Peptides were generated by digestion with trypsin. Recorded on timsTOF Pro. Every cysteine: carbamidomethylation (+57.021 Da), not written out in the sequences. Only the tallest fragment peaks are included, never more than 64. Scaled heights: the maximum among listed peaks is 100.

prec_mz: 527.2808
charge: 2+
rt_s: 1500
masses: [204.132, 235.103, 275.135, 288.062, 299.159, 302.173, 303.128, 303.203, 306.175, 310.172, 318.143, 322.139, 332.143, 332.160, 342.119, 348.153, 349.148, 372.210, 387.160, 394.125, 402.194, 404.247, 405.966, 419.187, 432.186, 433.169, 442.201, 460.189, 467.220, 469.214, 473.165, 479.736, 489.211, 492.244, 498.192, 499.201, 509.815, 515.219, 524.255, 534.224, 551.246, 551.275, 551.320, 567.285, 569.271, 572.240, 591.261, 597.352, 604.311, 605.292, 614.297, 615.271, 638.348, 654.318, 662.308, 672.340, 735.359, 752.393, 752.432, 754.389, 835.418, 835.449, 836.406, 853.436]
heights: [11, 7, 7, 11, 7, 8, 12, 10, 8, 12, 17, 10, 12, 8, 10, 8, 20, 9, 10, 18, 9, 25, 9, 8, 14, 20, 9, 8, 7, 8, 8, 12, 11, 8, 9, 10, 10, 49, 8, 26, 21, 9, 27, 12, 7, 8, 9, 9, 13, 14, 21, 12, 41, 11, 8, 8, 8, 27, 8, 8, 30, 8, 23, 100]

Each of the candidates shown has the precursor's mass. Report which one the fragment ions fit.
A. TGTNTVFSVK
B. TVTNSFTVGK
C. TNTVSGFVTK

Best fit: B
Looking at matched b and y ions, we get 0 for A, 8 for B and 2 for C.

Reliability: 0.99
Marked peaks:
- 204.13: y2
- 302.17: b3
- 303.13: int. TNS
- 303.20: y3
- 349.15: int. NSF
- 404.25: y4
- 551.32: y5
- 638.35: y6
- 735.36: y7-NH3
- 752.39: y7
- 835.42: y8-H2O
- 836.41: y8-NH3
- 853.44: y8